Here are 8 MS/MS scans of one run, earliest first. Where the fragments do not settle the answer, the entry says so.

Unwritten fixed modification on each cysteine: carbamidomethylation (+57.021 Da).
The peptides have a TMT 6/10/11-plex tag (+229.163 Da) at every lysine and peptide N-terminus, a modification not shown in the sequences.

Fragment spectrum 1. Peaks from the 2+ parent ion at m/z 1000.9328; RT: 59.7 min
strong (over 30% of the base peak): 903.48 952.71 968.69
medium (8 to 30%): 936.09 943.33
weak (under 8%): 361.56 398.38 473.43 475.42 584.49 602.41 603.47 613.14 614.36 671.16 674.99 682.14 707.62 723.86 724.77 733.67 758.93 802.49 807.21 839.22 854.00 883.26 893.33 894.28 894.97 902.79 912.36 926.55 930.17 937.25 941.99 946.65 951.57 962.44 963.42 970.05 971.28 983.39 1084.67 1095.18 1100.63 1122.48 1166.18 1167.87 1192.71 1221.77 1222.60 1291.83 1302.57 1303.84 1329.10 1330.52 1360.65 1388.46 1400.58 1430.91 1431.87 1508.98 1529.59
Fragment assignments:
m/z 473.43: y2
m/z 602.41: y3
m/z 613.14: b3
m/z 584.49: y3-H2O
m/z 603.47: y3 13C
Assignment: MHDS[+79.9663]HLSS[+79.9663]DEPK 45% or MHDS[+79.9663]HLS[+79.9663]SDEPK 40%
Positional isomers that this scan does not fully resolve.
Protein match: Excitatory amino acid transporter 2 (Slc1a2, P43006)
Protein's organism: Mus musculus

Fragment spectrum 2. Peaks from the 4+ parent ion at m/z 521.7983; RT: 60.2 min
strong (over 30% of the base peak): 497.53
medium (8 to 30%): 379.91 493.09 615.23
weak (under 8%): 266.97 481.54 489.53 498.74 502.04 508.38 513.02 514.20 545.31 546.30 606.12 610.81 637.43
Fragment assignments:
m/z 266.97: y2++
m/z 379.91: y4++
m/z 545.31: b3
m/z 481.54: y9-H3PO4+++
m/z 615.23: b8-H3PO4++
m/z 497.53: p-H3PO4++++
m/z 546.30: b3 13C
Assignment: VTDGISKS[+79.9663]PEKR 75% or VTDGIS[+79.9663]KSPEKR 10%
Positional isomers that this scan does not fully resolve.
Protein match: Microtubule-associated protein 2 (Map2, P20357)
Protein's organism: Mus musculus

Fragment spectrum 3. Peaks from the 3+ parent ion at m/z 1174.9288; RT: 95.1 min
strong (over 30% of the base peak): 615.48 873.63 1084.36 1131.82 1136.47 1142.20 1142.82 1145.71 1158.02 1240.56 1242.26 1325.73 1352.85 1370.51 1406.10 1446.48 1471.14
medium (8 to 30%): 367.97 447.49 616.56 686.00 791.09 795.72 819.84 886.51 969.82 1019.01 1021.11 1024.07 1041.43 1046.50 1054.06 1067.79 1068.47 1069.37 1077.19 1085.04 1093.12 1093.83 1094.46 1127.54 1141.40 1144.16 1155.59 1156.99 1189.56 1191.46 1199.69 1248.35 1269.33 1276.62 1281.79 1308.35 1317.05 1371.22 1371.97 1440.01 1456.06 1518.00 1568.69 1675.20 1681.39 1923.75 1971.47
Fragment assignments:
m/z 447.49: y2
m/z 615.48: y4
m/z 886.51: y7
m/z 686.00: y12++
m/z 1093.12: y20++
m/z 1325.73: y24++
m/z 1518.00: y28++
m/z 1568.69: y29++
m/z 873.63: b7
m/z 1077.19: b19++
m/z 1352.85: y12-H2O
m/z 1084.36: y20-H2O++
m/z 1248.35: y23-H3PO4++
m/z 1240.56: b11-H3PO4
m/z 1406.10: b27-H3PO4++
m/z 1142.20: p-H3PO4+++
m/z 616.56: y4 13C
Assignment: SATPATDGRAT[+79.9663]PATEESTVPATQSSALPAAK 75%

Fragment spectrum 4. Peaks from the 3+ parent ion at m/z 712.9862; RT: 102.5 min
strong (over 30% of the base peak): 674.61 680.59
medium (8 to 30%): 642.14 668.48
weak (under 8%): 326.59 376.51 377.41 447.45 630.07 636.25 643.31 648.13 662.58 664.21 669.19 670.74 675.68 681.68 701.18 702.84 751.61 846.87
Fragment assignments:
m/z 447.45: y2
m/z 674.61: y10++
m/z 668.48: y4-NH3
m/z 680.59: p-H3PO4+++
Assignment: FYYSS[+79.9663]GSSS[+79.9663]PTHAK 10% or FYYS[+79.9663]SGSSS[+79.9663]PTHAK 10% or FYYSSGSS[+79.9663]S[+79.9663]PTHAK 10% or FYYSSGS[+79.9663]SS[+79.9663]PTHAK 10%
Positional isomers that this scan does not fully resolve.

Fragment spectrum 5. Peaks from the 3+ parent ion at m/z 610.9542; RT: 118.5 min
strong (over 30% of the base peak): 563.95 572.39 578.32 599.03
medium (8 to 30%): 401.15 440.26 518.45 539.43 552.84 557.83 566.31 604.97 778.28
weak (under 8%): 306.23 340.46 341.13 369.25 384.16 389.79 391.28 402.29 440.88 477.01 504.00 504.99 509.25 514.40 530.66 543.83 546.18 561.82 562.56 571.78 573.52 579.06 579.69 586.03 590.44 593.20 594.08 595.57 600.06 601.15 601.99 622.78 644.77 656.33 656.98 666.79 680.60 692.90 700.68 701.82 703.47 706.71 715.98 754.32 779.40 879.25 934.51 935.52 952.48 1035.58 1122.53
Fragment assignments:
m/z 401.15: y3
m/z 306.23: y5++
m/z 778.28: y6
m/z 389.79: y6++
m/z 879.25: y7
m/z 440.26: y7++
m/z 539.43: y9++
m/z 754.32: b4
m/z 952.48: b6
m/z 391.28: y7-H3PO4++
m/z 656.33: b4-H3PO4
m/z 934.51: b6-H2O
m/z 518.45: b7-H2O++
m/z 1122.53: b8-H3PO4
m/z 561.82: b8-H3PO4++
m/z 666.79: b10-H3PO4++
m/z 578.32: p-H3PO4+++
m/z 604.97: p-H2O+++
m/z 402.29: y3 13C
m/z 779.40: y6 13C
m/z 935.52: b6-H2O 13C
Assignment: LETT[+79.9663]PTTS[+79.9663]PLPER 90% or LET[+79.9663]TPTTS[+79.9663]PLPER 5%
Positional isomers that this scan does not fully resolve.
Theoretical neutral mass: 1829.8416 Da
Bond coverage: 5 of 12
Protein match: Leucine-rich repeat-containing protein 7 (Lrrc7, Q80TE7)
Protein's organism: Mus musculus

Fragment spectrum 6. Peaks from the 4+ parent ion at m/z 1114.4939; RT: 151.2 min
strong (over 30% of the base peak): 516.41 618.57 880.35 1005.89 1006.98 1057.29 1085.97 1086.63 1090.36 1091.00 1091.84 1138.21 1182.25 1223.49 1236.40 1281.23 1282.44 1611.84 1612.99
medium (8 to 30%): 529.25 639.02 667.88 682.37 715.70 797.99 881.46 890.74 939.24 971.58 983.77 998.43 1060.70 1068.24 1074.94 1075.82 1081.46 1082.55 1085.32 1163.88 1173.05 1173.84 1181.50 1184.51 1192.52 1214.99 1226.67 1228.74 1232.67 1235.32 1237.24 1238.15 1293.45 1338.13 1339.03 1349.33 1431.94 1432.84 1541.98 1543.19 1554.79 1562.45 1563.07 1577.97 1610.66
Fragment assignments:
m/z 529.25: y4
m/z 880.35: y7
m/z 1235.32: y10
m/z 618.57: y10++
m/z 1005.89: y17++
m/z 1181.50: y20++
m/z 1281.23: y22++
m/z 1431.94: y25++
m/z 1541.98: y27++
m/z 516.41: b3
m/z 1091.00: b19++
m/z 1223.49: b21++
m/z 682.37: b5-H3PO4
m/z 1138.21: y19++ or y9
m/z 1610.66: b28++ or b29-H3PO4++
m/z 1090.36: p-H3PO4++++
m/z 881.46: y7 13C
Assignment: ASQPS[+79.9663]PPAQEAGYSTLAQSYTPDHPSELPEEPSS[+79.9663]PQER 65% or ASQPS[+79.9663]PPAQEAGYSTLAQSYTPDHPSELPEEPS[+79.9663]SPQER 15%
Positional isomers that this scan does not fully resolve.

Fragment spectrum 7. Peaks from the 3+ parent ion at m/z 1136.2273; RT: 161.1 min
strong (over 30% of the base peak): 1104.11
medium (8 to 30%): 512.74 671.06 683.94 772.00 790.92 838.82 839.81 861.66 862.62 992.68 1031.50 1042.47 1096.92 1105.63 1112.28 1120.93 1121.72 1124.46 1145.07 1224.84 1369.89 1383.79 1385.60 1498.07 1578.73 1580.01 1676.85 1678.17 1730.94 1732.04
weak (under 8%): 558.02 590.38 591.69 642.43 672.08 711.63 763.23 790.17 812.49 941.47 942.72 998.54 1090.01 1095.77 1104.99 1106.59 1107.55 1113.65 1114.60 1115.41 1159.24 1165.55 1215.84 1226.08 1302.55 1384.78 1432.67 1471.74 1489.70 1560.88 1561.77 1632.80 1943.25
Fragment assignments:
m/z 590.38: y3
m/z 861.66: y6
m/z 1165.55: y8
m/z 1580.01: y12
m/z 1676.85: y13
m/z 812.49: b6
m/z 941.47: b7
m/z 1042.47: b8
m/z 1113.65: b9
m/z 1489.70: b13
m/z 1560.88: b14
m/z 1730.94: b16
m/z 1943.25: b18
m/z 1578.73: y13-H3PO4
m/z 1471.74: b13-H2O
m/z 772.00: b14-H2O++
m/z 683.94: y17+++ or y11-H3PO4++
m/z 1224.84: b23-H3PO4++ or y22-H2O++
m/z 862.62: y6 13C
m/z 1732.04: b16 13C
Assignment: SPPVAMETASTGMAAVPDALDHS[+79.9663]PSSTLK 98%
Theoretical neutral mass: 3405.6603 Da
Bond coverage: 12 of 28
Protein match: Reticulon-1 (Rtn1, Q8K0T0)
Protein's organism: Mus musculus

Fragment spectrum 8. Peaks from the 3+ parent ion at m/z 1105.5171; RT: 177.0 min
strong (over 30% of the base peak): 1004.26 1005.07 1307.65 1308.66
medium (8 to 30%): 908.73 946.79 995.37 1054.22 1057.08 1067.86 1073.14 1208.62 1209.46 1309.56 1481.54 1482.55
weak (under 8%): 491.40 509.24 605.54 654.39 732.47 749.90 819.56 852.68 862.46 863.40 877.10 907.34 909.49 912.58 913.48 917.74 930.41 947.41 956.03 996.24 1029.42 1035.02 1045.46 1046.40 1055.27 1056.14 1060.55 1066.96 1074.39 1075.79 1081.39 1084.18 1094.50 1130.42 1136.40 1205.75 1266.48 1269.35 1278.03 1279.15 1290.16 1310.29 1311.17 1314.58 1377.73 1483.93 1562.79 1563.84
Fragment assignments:
m/z 491.40: y2
m/z 862.46: y5
m/z 1029.42: y6
m/z 1314.58: y9
m/z 1481.54: y10
m/z 877.10: y13++
m/z 1004.26: y16++
m/z 1054.22: y17++
m/z 1278.03: y21++
m/z 930.41: b7
m/z 1208.62: b9
m/z 1307.65: b10
m/z 1562.79: b13
m/z 946.79: y15-H2O++
m/z 995.37: y16-H2O++
m/z 908.73: b16-H2O++
m/z 1094.50: b20-H3PO4++
m/z 1073.14: p-H3PO4+++
m/z 1209.46: b9 13C
m/z 1308.66: b10 13C
Assignment: TEATQGLDYVPSAGTIS[+79.9663]PTSS[+79.9663]LEEDK 80% or TEATQGLDYVPSAGTIS[+79.9663]PTS[+79.9663]SLEEDK 5%
Positional isomers that this scan does not fully resolve.
Protein match: Microtubule-associated protein 1A (Map1a, Q9QYR6)
Protein's organism: Mus musculus

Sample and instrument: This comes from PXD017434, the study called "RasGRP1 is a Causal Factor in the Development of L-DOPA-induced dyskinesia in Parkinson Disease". The sample derives from Mus musculus. The study asks how striatal RasGRP1 contributes to L-DOPA-induced dyskinesia in a 6-hydroxydopamine lesioned mouse model of Parkinson disease. Striatum from wild type and RasGRP1 knockout mice treated with L-DOPA was analysed by TMT-labelled phosphoproteomics, with both genotypes multiplexed in each plex. Sample conditions: material: striatum; treatment: L-DOPA; extract: phosphopeptide enrichment (Fe-NTA). Protein digestion was performed with trypsin. MS/MS on Orbitrap Fusion, fragmentation by CID. MS2 resolution: low (0.5 m/z tolerance).